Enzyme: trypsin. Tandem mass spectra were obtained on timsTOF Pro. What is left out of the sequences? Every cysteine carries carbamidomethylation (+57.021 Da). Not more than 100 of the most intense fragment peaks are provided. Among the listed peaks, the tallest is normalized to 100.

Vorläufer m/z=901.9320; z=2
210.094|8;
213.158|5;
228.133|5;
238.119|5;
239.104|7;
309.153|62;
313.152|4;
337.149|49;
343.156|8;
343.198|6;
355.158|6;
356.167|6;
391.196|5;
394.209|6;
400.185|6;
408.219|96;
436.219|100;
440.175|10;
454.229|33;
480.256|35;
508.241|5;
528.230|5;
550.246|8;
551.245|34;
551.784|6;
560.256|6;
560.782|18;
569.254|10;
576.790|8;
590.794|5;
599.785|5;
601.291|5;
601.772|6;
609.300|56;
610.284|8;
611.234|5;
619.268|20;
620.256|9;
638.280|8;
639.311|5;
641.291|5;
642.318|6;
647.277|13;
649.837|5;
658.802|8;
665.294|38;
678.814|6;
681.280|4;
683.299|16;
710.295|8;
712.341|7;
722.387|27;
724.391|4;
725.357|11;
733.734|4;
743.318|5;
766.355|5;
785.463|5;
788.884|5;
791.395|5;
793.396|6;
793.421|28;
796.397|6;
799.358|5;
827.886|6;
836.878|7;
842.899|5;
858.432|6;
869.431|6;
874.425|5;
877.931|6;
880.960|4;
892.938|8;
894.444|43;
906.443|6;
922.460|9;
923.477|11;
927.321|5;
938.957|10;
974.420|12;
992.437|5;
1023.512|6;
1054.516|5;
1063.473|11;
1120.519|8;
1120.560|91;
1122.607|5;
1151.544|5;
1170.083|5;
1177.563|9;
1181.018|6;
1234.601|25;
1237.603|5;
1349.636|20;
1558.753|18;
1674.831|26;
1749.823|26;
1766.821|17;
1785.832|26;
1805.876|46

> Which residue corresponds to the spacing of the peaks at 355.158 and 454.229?
The spacing comes out at 99.071. That corresponds to valine (V), residue mass 99.068.

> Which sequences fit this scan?
  EPGAVDNPTEALEAYAR (99%)

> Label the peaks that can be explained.
b5-H2O+ 436.219
y10+ 1120.560
y5+ 609.300
b4-H2O+ 337.149
b7-H2O+ 665.294
y4+ 480.256
b6-H2O+ 551.245
b5+ 454.229
y7+ 793.421
y6+ 722.387
y11+ 1234.601
y12+ 1349.636
y15-H2O+ 1558.753
y10++ 560.782
b7+ 683.299
b11-H2O+ 1063.473
b6+ 569.254
y8+ 922.460
precursor-H2O++ 892.938
int(AVDN) 400.185
y9+ 1023.512
b4+ 355.158
y10-H2O++ 551.784
y15++ 788.884
int(GAV) 228.133
b10-H2O+ 992.437
int(NPT) 313.152

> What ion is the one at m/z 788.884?
The ion observed at m/z 788.884 is y15++. It represents the last 15 residues (GAVDNPTEALEAYAR), charge 2+.

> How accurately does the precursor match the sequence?
Compared with the calculated m/z (901.9314), the error amounts to +0.7 ppm.

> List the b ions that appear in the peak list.
b4, b5, b6 and b7.